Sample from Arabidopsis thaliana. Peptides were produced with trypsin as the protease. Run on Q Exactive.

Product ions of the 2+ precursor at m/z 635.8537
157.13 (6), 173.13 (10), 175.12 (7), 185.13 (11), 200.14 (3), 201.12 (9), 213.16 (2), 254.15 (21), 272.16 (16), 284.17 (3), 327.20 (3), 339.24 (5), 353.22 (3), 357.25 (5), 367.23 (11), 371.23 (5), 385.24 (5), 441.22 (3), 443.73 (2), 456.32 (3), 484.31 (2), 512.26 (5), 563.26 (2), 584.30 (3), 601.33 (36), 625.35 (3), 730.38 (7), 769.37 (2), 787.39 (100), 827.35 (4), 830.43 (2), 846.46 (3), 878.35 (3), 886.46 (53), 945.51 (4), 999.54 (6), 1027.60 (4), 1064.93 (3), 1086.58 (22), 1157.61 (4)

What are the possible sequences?
LASLVGEPLSER
Match probability: 0.99
Next best: none

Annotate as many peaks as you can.
a2 (157.13), internal SL-CO (173.13), y1 (175.12), b2 (185.13), internal SL (201.12), internal LV (213.16), b3-H2O (254.15), b3 (272.16), a4 (357.25), b4-H2O (367.23), internal ASLV (371.23), b4 (385.24), y8²⁺ (443.73), a5 (456.32), b5 (484.31), y5-NH3 (584.30), y5 (601.33), y6 (730.38), y7 (787.39), y8 (886.46), y9 (999.54), y10 (1086.58), y11 (1157.61)

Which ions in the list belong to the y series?
y1, y5, y6, y7, y8, y9, y10 and y11.